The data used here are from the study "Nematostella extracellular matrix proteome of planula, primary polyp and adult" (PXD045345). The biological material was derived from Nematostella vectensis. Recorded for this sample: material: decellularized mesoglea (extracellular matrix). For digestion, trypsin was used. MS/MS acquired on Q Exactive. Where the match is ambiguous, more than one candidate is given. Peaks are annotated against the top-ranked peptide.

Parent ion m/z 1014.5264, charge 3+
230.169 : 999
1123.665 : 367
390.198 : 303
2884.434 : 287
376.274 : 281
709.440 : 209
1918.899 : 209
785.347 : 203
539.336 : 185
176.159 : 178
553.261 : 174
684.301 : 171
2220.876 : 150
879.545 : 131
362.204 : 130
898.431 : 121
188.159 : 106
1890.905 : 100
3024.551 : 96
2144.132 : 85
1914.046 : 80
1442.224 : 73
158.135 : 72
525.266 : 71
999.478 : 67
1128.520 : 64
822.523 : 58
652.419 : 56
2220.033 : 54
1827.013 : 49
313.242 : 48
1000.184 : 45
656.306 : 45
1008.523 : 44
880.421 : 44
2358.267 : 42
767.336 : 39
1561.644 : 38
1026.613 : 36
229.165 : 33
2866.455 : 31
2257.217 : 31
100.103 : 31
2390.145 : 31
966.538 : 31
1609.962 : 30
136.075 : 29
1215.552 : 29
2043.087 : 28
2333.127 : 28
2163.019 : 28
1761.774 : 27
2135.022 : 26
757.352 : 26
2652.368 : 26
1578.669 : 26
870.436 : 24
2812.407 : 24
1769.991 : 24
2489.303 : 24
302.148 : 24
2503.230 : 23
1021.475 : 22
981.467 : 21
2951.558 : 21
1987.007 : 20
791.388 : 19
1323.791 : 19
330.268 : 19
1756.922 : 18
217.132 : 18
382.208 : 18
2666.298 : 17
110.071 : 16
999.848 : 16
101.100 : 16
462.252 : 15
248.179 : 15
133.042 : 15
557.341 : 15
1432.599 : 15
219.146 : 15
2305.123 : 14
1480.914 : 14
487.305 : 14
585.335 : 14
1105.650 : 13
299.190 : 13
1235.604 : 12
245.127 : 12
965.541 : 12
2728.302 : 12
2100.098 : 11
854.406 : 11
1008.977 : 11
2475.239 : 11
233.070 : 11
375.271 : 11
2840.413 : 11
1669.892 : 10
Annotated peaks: 133.042 [C(cam) immonium], 136.075 [Y immonium], 217.132 [internal PF-CO], 230.169 [intact tag], 245.127 [internal PF], 302.148 [internal PFG], 362.204 [a1], 376.274 [y1], 390.198 [b1], 487.305 [internal EK[TMT6plex]], 525.266 [a2], 539.336 [y2], 553.261 [b2], 585.335 [internal PFGLGL], 652.419 [y3], 656.306 [a3], 684.301 [b3], 709.440 [y4], 757.352 [a4], 767.336 [b4-H2O], 785.347 [b4], 822.523 [y5], 870.436 [a5], 879.545 [y6], 880.421 [b5-H2O], 898.431 [b5], 981.467 [b6-H2O], 999.478 [b6], 1008.523 [precursor-H2O+++], 1026.613 [y7], 1123.665 [y8], 1128.520 [b7], 1215.552 [b8], 1432.599 [b10], 1480.914 [y9], 1561.644 [b11], 1609.962 [y10], 1769.991 [y11], 1827.013 [y12], 1890.905 [a12], 1914.046 [y13], 1918.899 [b12], 2043.087 [y14], 2135.022 [a14], 2144.132 [y15], 2163.019 [b14], 2220.033 [b15], 2257.217 [y16], 2305.123 [a16], 2333.127 [b16], 2358.267 [y17], 2390.145 [b17], 2475.239 [a18], 2489.303 [y18], 2503.230 [b18], 2652.368 [y19], 2666.298 [b19]
Best hit: [TMT6plex]-C[Carbamidomethyl]YMTITESGC[Carbamidomethyl]EK[TMT6plex]PFGLGLYK[TMT6plex] (99%)
Modifications: a TMT 6/10/11-plex tag on the N-terminus, carbamidomethylation on C1, carbamidomethylation on C10, a TMT 6/10/11-plex tag on K12 and a TMT 6/10/11-plex tag on K20; Mass error: -3.5 ppm; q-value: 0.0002; Precursor neutral mass: 3040.557 Da; Residues the ladder does not order: none